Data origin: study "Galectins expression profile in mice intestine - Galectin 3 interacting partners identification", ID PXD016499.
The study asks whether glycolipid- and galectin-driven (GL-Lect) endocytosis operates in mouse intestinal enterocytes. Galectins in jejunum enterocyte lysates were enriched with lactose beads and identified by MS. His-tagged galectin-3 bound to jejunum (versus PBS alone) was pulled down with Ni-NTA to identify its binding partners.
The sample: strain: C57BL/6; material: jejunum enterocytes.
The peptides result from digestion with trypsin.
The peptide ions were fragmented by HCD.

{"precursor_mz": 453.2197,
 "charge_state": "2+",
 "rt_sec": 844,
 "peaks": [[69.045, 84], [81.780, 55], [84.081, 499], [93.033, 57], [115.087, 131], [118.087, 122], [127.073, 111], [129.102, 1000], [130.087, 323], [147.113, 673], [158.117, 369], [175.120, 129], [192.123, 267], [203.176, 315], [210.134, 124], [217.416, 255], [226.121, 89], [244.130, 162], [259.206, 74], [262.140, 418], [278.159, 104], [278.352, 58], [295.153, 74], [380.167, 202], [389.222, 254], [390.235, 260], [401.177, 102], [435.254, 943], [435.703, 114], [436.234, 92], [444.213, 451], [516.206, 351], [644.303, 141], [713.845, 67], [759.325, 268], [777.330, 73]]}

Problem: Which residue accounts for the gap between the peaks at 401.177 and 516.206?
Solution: A residue mass of 115.027, that of aspartate (D), matches the observed gap of 115.029.

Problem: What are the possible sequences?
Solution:
* RDEDKDK (95%)

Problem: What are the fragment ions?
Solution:
| m/z | ion |
|---|---|
| 84.081 | Imm-K-17 |
| 129.102 | y1-18 |
| 130.087 | y1-17 |
| 147.113 | y1 |
| 244.130 | y2-18 |
| 262.140 | y2 |
| 380.167 | b6^2 |
| 390.235 | y3 |
| 401.177 | b3 |
| 444.213 | p-18^2 |
| 516.206 | b4 |
| 644.303 | b5 |
| 759.325 | b6 |

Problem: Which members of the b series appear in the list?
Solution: b3, b4, b5 and b6.

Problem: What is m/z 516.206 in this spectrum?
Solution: The peak at m/z 516.206 belongs to b4, i.e. the first 4 residues (RDED), charge 1+.

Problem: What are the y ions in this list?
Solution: y1, y2 and y3.